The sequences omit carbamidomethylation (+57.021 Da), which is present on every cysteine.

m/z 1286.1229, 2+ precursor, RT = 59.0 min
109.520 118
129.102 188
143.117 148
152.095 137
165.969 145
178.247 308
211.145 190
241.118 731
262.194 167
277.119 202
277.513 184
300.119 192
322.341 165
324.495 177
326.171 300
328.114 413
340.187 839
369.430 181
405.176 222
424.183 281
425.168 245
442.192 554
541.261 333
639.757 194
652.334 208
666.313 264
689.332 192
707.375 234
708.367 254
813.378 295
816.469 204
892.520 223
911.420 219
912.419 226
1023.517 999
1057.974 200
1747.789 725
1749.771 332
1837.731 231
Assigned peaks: {"y5": 666.313, "y6 +F": 813.378, "y8 +PL": 1023.517, "y14": 1747.789, "b5": 541.261, "y1-H2O": 129.102, "b7-H2O": 707.375, "b7-NH3": 708.367, "PDD internal": 328.114, "PEI internal": 340.187}
Call: SNPEIIAVPDDYSFPLFENFEK
Confidence: 60%
Observed mass: 2570.231 Da

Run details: The analysed material came from Prevotella intermedia ATCC 25611 = DSM 20706. Conditions of this sample: strain: ATCC 25611; medium: brain-heart infusion and tryptic soy broth with hemin, vitamin K and cysteine; time: 24 h growth. For digestion, trypsin was used. The mass spectrometer used for acquisition was Orbitrap Fusion Lumos.